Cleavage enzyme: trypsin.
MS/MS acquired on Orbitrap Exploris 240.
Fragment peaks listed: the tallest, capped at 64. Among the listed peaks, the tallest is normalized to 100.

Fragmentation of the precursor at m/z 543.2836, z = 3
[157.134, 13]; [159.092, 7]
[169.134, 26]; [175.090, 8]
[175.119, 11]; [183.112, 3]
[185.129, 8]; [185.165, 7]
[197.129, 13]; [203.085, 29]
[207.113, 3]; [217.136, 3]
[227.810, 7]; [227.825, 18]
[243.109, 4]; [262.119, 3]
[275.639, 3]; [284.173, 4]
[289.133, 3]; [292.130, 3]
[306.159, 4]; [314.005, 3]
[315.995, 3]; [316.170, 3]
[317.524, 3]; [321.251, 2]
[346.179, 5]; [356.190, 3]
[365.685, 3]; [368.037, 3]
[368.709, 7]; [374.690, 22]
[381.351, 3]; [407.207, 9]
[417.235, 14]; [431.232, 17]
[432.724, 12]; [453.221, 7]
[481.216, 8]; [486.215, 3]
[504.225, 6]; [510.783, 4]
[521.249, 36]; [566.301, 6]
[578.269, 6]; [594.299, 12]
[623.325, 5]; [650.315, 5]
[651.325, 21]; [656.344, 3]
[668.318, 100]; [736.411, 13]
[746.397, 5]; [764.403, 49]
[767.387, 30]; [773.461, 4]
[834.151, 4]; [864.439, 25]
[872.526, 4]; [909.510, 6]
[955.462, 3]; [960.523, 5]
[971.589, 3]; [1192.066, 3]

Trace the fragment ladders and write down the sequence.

From precursor m/z 543.2836 and charge 3+, the neutral mass comes to 1626.829 Da.

Here is the y series, read from the C-terminus and starting from water plus a proton (19.018):
y1 175.119: +156.101 = R
y2 306.159: +131.040 = M
y3 407.207: +101.048 = T
y4 521.249: +114.042 = N
y5 668.318: +147.069 = F
y6 767.387: +99.069 = V
y7 864.439: +97.052 = P
Subtracting the last y ion from MH+: 763.40 = an unread stretch

Take a proton (1.007) as the start and read the b series from the N-terminus:
b? 243.109: +242.102 = tentatively N + Q, order unknown
b? 481.216: +238.107 = tentatively H + T, order unknown
b? 594.299: +113.083 = L/I
b? 651.325: +57.026 = G
b? 764.403: +113.078 = L/I
b? 960.523: +196.120 = tentatively P + V, order unknown

From these steps alone: [242.102][238.107]LGLPVFNTMR. L = Leu or Ile.

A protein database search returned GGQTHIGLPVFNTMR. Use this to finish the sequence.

GGQ accounts for the 242.102 gap (calc. 242.102).
TH accounts for the 238.107 gap (calc. 238.107).
The peptide's calculated mass is 1626.830 Da.

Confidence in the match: 99%
Labelled peaks:
  169.13 int(PV-CO)
  175.12 y1+
  197.13 int(PV)
  243.11 b3+
  262.12 int(FN)
  289.13 y2-NH3+
  306.16 y2+
  407.21 y3+
  431.23 b9++
  432.72 y7++
  453.22 a5+
  481.22 b5+
  504.23 y4-NH3+
  521.25 y4+
  566.30 a6+
  594.30 b6+
  623.33 a7+
  651.33 b7+
  668.32 y5+
  736.41 a8+
  746.40 b8-H2O+
  764.40 b8+
  767.39 y6+
  864.44 y7+
  960.52 b10+